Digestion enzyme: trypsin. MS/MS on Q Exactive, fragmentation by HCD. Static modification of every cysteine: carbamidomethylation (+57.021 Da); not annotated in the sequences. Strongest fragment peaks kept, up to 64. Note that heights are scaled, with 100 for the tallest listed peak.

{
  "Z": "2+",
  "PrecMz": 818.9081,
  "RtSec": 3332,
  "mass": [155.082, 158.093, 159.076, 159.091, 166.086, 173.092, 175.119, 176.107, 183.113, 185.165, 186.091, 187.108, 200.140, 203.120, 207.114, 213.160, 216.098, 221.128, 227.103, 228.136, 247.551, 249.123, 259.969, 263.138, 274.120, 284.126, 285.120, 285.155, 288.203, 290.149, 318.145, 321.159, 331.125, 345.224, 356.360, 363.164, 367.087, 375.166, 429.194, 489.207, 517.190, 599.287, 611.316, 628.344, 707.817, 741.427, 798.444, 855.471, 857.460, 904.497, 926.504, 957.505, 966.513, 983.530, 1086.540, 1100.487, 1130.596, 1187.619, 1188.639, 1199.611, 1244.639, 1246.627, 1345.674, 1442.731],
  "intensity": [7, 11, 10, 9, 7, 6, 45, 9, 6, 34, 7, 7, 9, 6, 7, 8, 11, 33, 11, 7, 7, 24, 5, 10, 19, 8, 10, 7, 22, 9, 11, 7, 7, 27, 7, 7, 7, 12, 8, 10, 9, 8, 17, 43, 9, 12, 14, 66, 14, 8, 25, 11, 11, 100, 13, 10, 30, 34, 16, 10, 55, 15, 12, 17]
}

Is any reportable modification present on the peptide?
No, none to report.

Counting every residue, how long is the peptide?
Number of residues: 18.

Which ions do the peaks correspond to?
155.082 is internal-GP, 158.093 is y1-NH3, 159.076 is internal-TG, 175.119 is y1, 216.098 is internal-TGG, 221.128 is internal-FT-CO, 227.103 is internal-PE, 228.136 is internal-GGI, 249.123 is internal-FT, 274.120 is b3-H2O, 284.126 is internal-GPE, 285.155 is internal-GGIG, 288.203 is y2, 345.224 is y3, 363.164 is internal-FTGG, 375.166 is b4-H2O, 489.207 is b6-H2O, 611.316 is y6-NH3, 628.344 is y6, 741.427 is y7, 798.444 is y8, 855.471 is y9, 926.504 is y10, 966.513 is y11-NH3, 983.530 is y11, 1130.596 is y12, 1187.619 is y13, 1244.639 is y14, 1345.674 is y15

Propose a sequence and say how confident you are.
GSFTGGFGAGGIGPEGLR - 99%

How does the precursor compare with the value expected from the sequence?
The theoretical m/z is 818.9075, which gives an error of +0.7 ppm.

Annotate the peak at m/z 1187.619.
You are looking at y13 at m/z 1187.619, which corresponds to the last 13 residues (GFGAGGIGPEGLR), charge 1+.

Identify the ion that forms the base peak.
m/z 983.530 corresponds to y11, i.e. the last 11 residues (GAGGIGPEGLR), charge 1+.